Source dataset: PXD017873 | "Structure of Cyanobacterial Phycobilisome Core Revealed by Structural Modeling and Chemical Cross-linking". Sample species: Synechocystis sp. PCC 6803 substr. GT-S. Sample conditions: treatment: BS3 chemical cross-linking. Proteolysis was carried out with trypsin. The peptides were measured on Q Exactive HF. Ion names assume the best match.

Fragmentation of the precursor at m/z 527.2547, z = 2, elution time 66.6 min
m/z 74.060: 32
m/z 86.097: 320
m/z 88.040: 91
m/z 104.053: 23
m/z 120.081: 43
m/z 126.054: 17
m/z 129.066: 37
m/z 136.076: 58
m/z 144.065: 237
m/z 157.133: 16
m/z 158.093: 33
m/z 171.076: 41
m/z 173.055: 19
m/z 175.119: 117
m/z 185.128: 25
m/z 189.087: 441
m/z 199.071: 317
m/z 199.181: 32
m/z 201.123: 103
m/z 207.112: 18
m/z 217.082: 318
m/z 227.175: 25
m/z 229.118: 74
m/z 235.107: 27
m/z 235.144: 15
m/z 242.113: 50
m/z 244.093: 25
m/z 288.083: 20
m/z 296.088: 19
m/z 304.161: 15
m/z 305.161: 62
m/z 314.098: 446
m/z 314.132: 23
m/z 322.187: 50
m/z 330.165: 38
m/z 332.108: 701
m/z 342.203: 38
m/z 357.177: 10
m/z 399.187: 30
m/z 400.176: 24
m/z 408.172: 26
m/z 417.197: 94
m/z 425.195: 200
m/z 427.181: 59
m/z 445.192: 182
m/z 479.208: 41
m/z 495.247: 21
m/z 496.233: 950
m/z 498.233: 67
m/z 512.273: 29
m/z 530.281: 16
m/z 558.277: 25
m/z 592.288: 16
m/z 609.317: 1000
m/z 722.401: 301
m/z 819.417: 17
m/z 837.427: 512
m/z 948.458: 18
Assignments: 175.119 = y1+ +R | 322.187 = y2+ +F | 425.195 = y3+ +C | 496.233 = y4+ +A | 609.317 = y5+ +L | 305.161 = y5++ | 722.401 = y6+ +L | 837.427 = y7+ +D | 217.082 = b2+ +DT | 332.108 = b3+ +D | 445.192 = b4+ +L | 558.277 = b5+ +L | 158.093 = y1-NH3+ | 408.172 = y3-NH3+ | 479.208 = y4-NH3+ | 592.288 = y5-NH3+ | 819.417 = y7-H2O+ | 199.071 = b2-H2O+ | 314.098 = b3-H2O+ | 427.181 = b4-H2O+ | 88.040 = a1+ | 189.087 = a2+ | 417.197 = a4+ | 530.281 = a5+ | 157.133 = int(LA-CO) | 185.128 = int(LA) | 199.181 = int(LL-CO) | 201.123 = int(DL-CO) | 227.175 = int(LL) | 229.118 = int(DL) | 330.165 = int(TDL) | 342.203 = int(DLL) | 74.060 = imm T | 86.097 = imm L/I | 120.081 = imm F
Matches:
#1 DTDLLACFR | 99%
Molecular formula: C45H72N12O15S
Error: -1.2 ppm
Explained intensity: 89%
Species: Synechocystis sp.